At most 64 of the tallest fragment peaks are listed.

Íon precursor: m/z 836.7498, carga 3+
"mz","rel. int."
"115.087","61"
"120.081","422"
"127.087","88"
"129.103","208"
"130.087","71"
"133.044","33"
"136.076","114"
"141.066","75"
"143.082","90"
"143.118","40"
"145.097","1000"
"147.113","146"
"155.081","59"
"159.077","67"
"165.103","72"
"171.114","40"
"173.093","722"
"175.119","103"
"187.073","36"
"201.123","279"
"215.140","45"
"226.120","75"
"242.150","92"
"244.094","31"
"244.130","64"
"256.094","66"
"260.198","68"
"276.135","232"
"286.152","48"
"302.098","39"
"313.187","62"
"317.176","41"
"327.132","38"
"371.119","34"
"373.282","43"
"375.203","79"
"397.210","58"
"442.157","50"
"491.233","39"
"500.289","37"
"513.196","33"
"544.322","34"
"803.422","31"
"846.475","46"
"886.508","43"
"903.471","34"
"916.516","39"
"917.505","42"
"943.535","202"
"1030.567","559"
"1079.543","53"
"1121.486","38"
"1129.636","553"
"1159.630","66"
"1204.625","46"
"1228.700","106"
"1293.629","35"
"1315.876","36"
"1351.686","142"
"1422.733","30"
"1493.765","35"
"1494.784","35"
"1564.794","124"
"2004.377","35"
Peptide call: TAADDGTALQAAAFKDDLC[Carbamidomethyl]AELIK
Estimated confidence: near certain
Precursor error: +2.5 ppm; Intensity explained: 53%; Cleavages seen: 12 of 23; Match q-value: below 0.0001; From protein: 4-alpha-glucanotransferase (HMPREF9195_01027, A0AA87NR54); Residues: 472-495; Precursor neutral mass: 2507.228 Da; Stretches of unproven order: T1-A2, D4-A8, L9-Q10, K15-D17, L18-E21
What each peak is: y1 147.11, y2 260.20, y3 373.28, y7 846.48, y10 1204.63, y11 1351.69, y12 1422.73, y13 1493.77, y14 1564.79, y16(2+) 903.47, b2 173.09, b3 244.13, y1-18 129.10, y1-17 130.09, b2-18 155.08, b3-18 226.12, b6-18 513.20, a2 145.10, internal AA-28 115.09, internal GT-18 141.07, internal AA 143.08, internal GT 159.08, internal AD 187.07, internal LQ 242.15, internal ADD 302.10, internal ALQ 313.19, immonium F 120.08, immonium C(cam) 133.04

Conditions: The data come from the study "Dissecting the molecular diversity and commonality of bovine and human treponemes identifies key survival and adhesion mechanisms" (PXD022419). The sample: material: cell pellet. Protease for the digest: trypsin. Analysis was carried out on Q Exactive.